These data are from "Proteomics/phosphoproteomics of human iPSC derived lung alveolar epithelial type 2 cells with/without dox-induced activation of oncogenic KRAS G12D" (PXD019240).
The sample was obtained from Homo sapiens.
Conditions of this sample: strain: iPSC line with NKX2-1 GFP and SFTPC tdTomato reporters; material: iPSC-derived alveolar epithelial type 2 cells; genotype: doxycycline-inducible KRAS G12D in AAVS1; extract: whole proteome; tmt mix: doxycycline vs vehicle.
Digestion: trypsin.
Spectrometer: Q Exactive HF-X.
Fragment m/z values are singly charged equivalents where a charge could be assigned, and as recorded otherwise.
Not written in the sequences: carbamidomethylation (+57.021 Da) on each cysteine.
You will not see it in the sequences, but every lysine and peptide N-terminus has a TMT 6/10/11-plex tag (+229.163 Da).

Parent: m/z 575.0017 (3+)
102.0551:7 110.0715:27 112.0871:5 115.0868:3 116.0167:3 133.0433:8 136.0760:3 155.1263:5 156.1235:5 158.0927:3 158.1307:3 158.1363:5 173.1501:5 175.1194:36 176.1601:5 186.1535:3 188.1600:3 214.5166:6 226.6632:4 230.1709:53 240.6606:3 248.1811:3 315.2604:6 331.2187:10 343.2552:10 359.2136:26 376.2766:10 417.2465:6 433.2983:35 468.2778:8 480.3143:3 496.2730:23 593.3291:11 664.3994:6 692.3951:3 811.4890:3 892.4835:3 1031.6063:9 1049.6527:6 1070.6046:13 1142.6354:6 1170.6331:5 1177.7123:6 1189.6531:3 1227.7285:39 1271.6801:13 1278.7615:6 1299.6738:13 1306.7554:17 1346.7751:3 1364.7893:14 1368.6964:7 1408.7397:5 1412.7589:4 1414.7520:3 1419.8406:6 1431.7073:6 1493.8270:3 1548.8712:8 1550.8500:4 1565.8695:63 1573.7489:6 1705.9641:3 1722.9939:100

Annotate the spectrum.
{"175.1194": "y1 +R", "417.2465": "y3 +LE", "1031.6063": "y6 +KQE", "1227.7285": "y8 +PV", "1364.7893": "y9 +H", "359.2136": "b1 +E", "496.2730": "b2 +H", "593.3291": "b3 +P", "692.3951": "b4 +V", "1049.6527": "b5 +K", "1177.7123": "b6 +Q", "1306.7554": "b7 +E", "1419.8406": "b8 +L", "1548.8712": "b9 +E", "158.0927": "y1-NH3", "1346.7751": "y9-H2O", "331.2187": "a1", "468.2778": "a2", "664.3994": "a4", "1278.7615": "a7", "1722.9939": "precursor", "811.4890": "int. PVKQE", "102.0551": "imm. E", "110.0715": "imm. H", "112.0871": "imm. R-NH3", "230.1709": "cleaved tag"}

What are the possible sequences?
EHPVKQELER, probability 0.99

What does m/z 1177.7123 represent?
m/z 1177.7123 is b6: the first 6 residues (EHPVKQ), charge 1+.

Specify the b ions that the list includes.
b1, b2, b3, b4, b5, b6, b7, b8 and b9.